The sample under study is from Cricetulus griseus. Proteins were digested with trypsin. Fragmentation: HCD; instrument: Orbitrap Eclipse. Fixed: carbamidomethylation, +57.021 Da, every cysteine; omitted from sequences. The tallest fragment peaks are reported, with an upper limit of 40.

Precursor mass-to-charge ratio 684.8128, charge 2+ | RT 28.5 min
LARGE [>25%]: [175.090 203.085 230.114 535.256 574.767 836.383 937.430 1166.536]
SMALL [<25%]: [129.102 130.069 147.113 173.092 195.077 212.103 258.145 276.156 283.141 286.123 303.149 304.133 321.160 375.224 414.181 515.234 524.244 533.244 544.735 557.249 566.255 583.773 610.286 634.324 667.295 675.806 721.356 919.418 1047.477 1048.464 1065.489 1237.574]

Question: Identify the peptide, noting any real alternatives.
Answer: MATQTDSVCVEK
ID confidence: 0.99

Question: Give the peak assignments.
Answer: 129.102 -> y1-H2O+; 147.113 -> y1+; 173.092 -> int. AT; 175.090 -> a2+; 203.085 -> b2+; 212.103 -> int. TQ-H2O; 230.114 -> int. TQ; 258.145 -> y2-H2O+; 276.156 -> y2+; 286.123 -> b3-H2O+; 304.133 -> b3+; 375.224 -> y3+; 414.181 -> b4-H2O+; 515.234 -> b5-H2O+; 524.244 -> y9-H2O++; 533.244 -> b5+; 535.256 -> y4+; 574.767 -> y10-H2O++; 583.773 -> y10++; 610.286 -> y11-H2O++; 634.324 -> y5+; 675.806 -> p-H2O++; 721.356 -> y6+; 836.383 -> y7+; 919.418 -> y8-H2O+; 937.430 -> y8+; 1047.477 -> y9-H2O+; 1048.464 -> y9-NH3+; 1065.489 -> y9+; 1166.536 -> y10+; 1237.574 -> y11+

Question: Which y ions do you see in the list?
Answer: y1, y2, y3, y4, y5, y6, y7, y8, y9, y10 and y11.